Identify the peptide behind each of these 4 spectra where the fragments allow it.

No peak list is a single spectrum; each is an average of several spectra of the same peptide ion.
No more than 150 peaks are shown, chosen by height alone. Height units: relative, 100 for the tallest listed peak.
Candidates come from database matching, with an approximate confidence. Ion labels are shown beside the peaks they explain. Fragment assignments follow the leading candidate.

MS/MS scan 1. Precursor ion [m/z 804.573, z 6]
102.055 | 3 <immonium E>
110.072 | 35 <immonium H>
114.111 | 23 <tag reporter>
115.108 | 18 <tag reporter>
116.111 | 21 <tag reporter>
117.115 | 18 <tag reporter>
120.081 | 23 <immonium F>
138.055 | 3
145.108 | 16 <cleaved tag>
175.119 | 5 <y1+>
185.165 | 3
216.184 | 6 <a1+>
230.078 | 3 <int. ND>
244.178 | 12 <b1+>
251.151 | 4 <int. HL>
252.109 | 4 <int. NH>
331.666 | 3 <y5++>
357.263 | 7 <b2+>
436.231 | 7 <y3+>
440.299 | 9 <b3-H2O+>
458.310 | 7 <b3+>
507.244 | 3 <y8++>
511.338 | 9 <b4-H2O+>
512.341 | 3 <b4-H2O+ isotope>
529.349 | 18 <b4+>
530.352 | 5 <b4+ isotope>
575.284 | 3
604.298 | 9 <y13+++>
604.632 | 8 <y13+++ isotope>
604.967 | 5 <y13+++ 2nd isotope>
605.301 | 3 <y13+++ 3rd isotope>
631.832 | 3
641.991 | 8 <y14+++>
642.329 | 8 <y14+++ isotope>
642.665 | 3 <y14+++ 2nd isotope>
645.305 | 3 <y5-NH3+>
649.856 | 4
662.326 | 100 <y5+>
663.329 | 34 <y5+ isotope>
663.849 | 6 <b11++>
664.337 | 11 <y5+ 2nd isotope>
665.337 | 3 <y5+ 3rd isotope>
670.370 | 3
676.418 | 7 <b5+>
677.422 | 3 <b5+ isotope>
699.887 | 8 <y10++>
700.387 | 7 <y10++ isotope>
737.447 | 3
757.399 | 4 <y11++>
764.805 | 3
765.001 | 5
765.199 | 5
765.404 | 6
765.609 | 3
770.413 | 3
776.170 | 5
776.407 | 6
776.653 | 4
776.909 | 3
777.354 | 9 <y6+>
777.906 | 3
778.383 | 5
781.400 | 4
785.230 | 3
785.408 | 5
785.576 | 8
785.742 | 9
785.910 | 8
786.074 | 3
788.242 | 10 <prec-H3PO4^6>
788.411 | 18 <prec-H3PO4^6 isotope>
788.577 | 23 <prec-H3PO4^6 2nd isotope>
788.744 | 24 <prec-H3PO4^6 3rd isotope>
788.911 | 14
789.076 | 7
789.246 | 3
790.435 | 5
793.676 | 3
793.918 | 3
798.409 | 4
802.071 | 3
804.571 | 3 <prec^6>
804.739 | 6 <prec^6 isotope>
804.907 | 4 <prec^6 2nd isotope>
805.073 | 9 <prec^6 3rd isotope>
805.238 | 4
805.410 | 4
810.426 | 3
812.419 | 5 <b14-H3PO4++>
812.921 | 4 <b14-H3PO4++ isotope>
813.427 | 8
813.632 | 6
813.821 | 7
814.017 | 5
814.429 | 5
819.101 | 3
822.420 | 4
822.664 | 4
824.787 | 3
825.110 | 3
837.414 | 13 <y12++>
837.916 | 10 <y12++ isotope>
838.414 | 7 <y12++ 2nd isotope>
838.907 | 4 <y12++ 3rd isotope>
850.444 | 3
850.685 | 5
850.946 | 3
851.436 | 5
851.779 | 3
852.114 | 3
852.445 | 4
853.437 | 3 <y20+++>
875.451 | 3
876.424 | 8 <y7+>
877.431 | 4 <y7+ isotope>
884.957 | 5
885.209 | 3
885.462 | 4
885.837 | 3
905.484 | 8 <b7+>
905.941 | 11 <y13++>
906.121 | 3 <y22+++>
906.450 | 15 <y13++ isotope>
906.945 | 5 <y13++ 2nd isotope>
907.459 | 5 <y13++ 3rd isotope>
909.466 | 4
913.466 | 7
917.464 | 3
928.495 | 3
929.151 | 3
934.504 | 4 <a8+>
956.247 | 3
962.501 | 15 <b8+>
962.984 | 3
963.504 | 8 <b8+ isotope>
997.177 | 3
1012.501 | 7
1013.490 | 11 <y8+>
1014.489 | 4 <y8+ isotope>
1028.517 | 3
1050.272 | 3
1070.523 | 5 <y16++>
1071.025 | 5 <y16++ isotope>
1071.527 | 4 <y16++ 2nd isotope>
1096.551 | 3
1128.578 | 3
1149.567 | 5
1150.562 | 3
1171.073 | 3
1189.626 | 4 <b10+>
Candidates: {"(+144.10)-VITAFNDGLNHLDS(+79.97)LK(+144.10)GTFASLSELHC(+57.02)DK(+144.10)LHVDPENFR": 0.60, "(+144.10)-VITAFNDGLNHLDSLK(+144.10)GTFAS(+79.97)LSELHC(+57.02)DK(+144.10)LHVDPENFR": 0.20, "(+144.10)-VITAFNDGLNHLDSLK(+144.10)GT(+79.97)FASLSELHC(+57.02)DK(+144.10)LHVDPENFR": 0.10, "(+144.10)-VITAFNDGLNHLDSLK(+144.10)GTFASLS(+79.97)ELHC(+57.02)DK(+144.10)LHVDPENFR": 0.05}
The doubt is over which residue is modified.

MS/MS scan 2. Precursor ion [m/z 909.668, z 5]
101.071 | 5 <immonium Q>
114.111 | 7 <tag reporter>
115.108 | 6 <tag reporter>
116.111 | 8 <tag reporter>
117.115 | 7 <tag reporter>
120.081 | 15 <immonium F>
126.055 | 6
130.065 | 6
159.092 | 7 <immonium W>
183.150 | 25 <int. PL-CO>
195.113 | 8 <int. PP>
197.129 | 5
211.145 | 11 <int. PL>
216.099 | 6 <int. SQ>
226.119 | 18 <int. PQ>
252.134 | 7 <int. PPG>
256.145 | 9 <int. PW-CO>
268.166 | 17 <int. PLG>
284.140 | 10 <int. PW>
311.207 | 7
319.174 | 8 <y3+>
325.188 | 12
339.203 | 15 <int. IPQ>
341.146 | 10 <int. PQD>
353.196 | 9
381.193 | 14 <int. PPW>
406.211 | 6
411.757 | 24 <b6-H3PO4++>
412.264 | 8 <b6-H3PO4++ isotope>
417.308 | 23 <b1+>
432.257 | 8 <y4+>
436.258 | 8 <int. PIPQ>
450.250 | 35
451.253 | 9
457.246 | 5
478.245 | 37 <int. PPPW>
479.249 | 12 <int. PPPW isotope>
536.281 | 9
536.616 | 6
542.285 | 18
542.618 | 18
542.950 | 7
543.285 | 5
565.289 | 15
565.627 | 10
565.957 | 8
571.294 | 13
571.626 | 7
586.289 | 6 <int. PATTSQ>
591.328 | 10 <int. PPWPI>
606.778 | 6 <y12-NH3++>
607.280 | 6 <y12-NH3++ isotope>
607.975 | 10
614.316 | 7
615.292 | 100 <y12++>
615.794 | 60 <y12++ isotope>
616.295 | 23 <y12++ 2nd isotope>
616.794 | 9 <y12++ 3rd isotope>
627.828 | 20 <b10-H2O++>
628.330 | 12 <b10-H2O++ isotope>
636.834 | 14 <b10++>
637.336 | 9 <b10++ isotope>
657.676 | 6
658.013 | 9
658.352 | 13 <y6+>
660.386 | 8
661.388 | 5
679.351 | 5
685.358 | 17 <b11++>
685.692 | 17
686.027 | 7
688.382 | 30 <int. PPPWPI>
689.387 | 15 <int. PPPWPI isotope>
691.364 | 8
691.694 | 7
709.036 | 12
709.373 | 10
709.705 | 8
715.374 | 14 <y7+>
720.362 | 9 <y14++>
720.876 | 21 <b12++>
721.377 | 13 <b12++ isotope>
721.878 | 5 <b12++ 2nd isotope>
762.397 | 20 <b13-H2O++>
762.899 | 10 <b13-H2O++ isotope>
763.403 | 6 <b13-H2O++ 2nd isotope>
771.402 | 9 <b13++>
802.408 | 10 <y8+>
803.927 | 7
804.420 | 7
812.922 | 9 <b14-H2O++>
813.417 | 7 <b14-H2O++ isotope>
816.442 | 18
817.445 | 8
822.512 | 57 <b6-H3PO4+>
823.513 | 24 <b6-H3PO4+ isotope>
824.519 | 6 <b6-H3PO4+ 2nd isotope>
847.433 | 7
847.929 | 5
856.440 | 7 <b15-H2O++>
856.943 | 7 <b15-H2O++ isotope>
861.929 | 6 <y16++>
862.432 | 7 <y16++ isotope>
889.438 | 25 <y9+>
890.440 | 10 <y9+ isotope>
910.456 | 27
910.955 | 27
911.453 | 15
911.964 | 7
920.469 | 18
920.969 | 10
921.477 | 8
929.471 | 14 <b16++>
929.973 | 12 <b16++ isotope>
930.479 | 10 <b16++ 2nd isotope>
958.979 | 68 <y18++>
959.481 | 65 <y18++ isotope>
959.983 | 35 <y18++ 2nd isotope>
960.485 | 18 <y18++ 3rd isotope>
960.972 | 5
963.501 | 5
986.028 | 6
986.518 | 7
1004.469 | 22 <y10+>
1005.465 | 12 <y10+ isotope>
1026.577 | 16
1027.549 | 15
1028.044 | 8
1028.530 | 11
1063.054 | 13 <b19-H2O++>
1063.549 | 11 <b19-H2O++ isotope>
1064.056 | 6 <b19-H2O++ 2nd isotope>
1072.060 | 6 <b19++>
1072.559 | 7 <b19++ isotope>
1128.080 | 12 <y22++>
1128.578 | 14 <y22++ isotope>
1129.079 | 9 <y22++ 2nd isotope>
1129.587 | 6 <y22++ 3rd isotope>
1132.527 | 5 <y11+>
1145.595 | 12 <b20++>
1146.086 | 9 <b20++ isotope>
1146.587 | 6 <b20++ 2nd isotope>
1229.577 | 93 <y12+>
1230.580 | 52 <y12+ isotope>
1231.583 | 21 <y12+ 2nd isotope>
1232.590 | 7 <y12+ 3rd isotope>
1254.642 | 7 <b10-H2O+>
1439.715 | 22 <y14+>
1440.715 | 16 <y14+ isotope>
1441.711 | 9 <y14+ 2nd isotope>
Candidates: {"(+144.10)-K(+144.10)PPGAT(+79.97)PPGTPATTSQLTAFPLGAPPPWPIPQDSSGPELGSR": 0.98}

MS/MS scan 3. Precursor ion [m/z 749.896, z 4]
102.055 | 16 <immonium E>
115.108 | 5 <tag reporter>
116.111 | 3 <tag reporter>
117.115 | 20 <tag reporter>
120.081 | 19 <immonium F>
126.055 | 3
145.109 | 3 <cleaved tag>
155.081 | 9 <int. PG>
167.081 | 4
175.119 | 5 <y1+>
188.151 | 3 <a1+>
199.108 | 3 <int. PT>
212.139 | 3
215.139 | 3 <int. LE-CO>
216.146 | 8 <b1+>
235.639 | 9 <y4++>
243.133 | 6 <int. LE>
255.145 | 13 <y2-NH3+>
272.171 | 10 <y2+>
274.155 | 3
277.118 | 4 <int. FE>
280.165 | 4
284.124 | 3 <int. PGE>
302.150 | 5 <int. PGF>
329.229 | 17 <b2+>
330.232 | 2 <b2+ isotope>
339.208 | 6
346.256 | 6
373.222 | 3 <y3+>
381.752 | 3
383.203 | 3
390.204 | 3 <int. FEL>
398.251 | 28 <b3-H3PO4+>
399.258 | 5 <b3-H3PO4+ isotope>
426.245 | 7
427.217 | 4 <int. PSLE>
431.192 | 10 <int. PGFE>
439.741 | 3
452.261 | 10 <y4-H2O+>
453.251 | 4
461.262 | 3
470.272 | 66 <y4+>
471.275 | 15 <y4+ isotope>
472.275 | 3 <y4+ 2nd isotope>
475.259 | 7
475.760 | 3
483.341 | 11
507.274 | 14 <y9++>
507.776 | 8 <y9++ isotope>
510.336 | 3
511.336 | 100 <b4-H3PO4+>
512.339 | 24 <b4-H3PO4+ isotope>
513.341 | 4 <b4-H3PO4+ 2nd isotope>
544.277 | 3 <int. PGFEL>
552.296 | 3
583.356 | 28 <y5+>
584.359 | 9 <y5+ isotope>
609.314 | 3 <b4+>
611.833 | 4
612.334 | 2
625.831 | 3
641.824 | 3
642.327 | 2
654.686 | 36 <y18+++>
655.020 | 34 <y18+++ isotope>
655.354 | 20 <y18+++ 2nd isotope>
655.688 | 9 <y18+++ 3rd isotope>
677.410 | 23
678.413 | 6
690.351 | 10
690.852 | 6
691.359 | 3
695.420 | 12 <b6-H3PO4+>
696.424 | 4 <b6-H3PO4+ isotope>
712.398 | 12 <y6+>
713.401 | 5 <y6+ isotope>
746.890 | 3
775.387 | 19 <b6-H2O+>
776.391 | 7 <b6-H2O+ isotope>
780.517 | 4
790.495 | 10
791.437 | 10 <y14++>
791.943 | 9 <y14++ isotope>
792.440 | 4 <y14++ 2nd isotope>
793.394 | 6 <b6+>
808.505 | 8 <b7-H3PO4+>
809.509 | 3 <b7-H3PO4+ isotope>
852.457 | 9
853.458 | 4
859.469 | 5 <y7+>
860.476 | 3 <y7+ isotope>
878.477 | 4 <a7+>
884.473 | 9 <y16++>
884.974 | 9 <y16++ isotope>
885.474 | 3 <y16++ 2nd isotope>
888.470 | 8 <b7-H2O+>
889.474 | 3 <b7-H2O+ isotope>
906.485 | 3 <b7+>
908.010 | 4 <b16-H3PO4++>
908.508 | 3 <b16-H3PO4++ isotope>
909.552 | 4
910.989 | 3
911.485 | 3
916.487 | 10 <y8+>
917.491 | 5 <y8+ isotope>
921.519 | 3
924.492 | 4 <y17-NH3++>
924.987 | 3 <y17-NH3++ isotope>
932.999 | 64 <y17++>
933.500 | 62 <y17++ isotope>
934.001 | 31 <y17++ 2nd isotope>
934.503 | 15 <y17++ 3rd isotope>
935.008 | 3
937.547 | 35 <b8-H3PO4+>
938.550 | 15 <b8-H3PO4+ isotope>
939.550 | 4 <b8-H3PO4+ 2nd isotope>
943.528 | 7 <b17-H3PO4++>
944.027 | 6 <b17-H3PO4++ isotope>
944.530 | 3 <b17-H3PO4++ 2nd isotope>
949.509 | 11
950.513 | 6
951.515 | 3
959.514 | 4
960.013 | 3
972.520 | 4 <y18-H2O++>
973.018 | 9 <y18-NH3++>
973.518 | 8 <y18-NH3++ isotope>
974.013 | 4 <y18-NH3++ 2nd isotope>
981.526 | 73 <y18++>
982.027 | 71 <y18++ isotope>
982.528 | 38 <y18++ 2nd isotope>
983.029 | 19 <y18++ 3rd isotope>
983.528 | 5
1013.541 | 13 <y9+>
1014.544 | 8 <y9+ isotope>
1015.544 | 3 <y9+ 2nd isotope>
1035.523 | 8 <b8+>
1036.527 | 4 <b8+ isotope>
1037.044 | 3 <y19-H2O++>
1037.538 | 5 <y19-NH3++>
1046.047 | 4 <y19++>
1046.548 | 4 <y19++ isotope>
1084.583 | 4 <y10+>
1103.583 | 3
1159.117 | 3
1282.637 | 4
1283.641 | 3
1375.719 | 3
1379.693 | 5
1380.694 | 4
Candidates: {"(+144.10)-ALS(+79.97)LPSLEPPGELREVAPGFELPTPR": 0.99}

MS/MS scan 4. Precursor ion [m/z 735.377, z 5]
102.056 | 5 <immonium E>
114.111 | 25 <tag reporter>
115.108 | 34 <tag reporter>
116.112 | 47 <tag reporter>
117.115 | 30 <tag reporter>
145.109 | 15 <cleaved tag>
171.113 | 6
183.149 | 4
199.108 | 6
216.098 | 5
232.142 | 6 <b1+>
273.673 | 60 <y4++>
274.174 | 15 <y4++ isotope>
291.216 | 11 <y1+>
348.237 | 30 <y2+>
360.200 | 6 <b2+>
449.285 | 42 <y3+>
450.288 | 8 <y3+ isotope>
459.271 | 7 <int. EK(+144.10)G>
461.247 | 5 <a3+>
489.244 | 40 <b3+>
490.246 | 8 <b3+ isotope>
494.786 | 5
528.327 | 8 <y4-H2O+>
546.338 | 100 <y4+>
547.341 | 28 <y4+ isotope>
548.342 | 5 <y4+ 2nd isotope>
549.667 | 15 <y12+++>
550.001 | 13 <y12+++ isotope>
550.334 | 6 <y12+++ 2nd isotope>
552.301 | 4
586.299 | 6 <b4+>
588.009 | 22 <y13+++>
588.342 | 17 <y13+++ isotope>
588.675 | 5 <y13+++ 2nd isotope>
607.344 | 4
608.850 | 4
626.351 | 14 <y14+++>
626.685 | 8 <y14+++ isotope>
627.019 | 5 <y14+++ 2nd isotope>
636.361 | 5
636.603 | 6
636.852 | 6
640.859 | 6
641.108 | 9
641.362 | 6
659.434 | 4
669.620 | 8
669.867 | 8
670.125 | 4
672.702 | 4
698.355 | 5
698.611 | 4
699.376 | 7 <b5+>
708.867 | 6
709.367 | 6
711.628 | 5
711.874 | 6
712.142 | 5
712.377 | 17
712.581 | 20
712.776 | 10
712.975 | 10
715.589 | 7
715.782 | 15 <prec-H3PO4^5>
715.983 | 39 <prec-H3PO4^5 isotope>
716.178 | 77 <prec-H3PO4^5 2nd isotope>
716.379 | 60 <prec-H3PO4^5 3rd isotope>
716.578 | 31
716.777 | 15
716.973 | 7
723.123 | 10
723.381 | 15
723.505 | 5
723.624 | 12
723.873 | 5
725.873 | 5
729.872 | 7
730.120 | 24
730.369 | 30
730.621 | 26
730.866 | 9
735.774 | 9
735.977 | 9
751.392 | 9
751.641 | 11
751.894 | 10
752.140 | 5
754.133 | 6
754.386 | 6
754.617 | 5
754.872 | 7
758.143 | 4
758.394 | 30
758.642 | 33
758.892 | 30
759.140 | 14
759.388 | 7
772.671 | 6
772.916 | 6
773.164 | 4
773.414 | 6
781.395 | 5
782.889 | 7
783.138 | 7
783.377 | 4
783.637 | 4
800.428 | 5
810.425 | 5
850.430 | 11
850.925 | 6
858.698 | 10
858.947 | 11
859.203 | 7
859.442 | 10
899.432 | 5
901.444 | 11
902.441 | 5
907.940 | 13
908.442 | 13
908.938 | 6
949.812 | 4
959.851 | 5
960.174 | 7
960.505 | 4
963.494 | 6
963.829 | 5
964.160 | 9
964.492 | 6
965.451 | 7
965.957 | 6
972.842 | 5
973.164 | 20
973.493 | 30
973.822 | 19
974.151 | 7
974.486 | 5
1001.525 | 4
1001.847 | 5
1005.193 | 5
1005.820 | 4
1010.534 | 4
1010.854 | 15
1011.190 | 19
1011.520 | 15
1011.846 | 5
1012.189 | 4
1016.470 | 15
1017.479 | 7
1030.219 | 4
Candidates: {"(+144.10)-SQEPIS(+79.97)NDQK(+144.10)VSDDDK(+144.10)EK(+144.10)GEGALPTGK(+144.10)": 0.85, "(+144.10)-SQEPISNDQK(+144.10)VS(+79.97)DDDK(+144.10)EK(+144.10)GEGALPTGK(+144.10)": 0.15}
The doubt is over which residue is modified.

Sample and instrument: The biological material was derived from Mus musculus. The method of fragmentation was HCD.